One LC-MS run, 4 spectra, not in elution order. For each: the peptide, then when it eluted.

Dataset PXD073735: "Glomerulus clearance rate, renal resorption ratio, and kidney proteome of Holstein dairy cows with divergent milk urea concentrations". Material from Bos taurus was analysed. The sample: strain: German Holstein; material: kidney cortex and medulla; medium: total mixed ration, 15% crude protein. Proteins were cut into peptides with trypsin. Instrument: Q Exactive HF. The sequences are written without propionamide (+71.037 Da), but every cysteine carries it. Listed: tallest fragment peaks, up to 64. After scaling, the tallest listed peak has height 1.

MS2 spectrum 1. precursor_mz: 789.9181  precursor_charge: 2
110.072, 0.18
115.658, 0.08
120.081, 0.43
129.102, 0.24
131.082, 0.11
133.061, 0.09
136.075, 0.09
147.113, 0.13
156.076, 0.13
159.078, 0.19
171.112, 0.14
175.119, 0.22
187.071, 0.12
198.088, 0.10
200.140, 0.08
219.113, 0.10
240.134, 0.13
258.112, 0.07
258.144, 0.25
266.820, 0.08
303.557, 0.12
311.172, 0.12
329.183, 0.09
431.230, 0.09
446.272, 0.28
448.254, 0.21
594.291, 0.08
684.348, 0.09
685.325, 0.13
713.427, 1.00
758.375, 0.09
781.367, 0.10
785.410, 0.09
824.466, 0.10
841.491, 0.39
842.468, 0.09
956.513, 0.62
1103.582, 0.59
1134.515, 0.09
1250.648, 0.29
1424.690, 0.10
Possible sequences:
#1 LGSAFFDQPAVSLAR	99%
Fragment assignments:
120.081,F immonium
131.082,int. SA-CO
159.078,int. SA
171.112,b2
175.119,y1
219.113,int. AF
240.134,b3-H2O
258.144,b3
311.172,b4-H2O
329.183,b4
446.272,y4
713.427,y7
824.466,y8-NH3
841.491,y8
956.513,y9
1103.582,y10
1250.648,y11
tR = 68.4 min

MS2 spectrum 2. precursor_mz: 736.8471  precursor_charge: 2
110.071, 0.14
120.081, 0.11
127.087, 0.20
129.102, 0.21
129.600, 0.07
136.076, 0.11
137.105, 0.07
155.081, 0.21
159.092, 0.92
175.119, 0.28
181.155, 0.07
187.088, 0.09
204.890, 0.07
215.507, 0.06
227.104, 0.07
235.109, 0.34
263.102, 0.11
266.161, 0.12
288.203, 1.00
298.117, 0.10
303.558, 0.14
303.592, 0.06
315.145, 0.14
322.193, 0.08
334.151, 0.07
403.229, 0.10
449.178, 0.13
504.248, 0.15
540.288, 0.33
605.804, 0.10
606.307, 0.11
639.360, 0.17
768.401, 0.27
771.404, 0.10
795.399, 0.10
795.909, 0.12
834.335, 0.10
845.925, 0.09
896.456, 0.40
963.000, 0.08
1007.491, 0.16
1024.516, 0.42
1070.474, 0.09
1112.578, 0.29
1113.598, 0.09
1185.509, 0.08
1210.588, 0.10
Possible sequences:
#1 DFWQQEVHDIR	99%
Fragment assignments:
110.071,H immonium
120.081,F immonium
159.092,W immonium
175.119,y1
235.109,a2
263.102,b2
288.203,y2
315.145,int. WQ
403.229,y3
449.178,b3
504.248,y8-NH3 2+
540.288,y4
605.804,y9 2+
606.307,y9 2+ M+1
639.360,y5
768.401,y6
834.335,b6
896.456,y7
1007.491,y8-NH3
1024.516,y8
1070.474,b8
1185.509,b9
1210.588,y9
tR = 57.3 min

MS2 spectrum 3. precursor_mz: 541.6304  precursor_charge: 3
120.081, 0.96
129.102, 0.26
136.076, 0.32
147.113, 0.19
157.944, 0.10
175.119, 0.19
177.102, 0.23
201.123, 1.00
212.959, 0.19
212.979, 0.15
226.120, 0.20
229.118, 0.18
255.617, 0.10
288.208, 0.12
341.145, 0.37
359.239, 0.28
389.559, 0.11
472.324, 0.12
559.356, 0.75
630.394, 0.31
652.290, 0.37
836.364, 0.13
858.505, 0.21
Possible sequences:
#1 DLPQDPVDLASLALR	99%
Fragment assignments:
175.119,y1
201.123,a2
226.120,int. PQ
229.118,b2
341.145,int. PQD
359.239,y3
472.324,y4
559.356,y5
630.394,y6
652.290,int. PQDPVD
858.505,y8
tR = 82.7 min

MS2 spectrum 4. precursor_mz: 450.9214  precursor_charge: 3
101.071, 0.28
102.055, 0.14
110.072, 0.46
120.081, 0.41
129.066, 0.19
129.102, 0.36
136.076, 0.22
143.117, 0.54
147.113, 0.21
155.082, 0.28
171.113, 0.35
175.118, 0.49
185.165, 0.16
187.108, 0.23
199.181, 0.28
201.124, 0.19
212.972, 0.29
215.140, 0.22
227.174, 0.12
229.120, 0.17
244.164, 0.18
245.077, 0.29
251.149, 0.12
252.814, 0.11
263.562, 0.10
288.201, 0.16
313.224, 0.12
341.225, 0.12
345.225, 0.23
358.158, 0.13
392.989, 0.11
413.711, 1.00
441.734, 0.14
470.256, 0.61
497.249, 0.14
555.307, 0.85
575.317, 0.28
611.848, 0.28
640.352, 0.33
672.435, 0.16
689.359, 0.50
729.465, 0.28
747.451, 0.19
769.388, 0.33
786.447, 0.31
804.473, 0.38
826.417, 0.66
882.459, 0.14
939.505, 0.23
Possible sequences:
#1 AGLGILHNTEGIR	99%
Fragment assignments:
101.071,a2
102.055,E immonium
110.072,H immonium
129.066,b2
143.117,int. GL-CO
171.113,int. GL
175.118,y1
199.181,int. IL-CO
227.174,int. IL
229.120,y4-NH3 2+
251.149,int. LH
288.201,y2
345.225,y3
413.711,y7 2+
470.256,y8 2+
555.307,y10 2+
575.317,y5
611.848,y11 2+
640.352,y12 2+
689.359,y6
826.417,y7
939.505,y8
tR = 44.2 min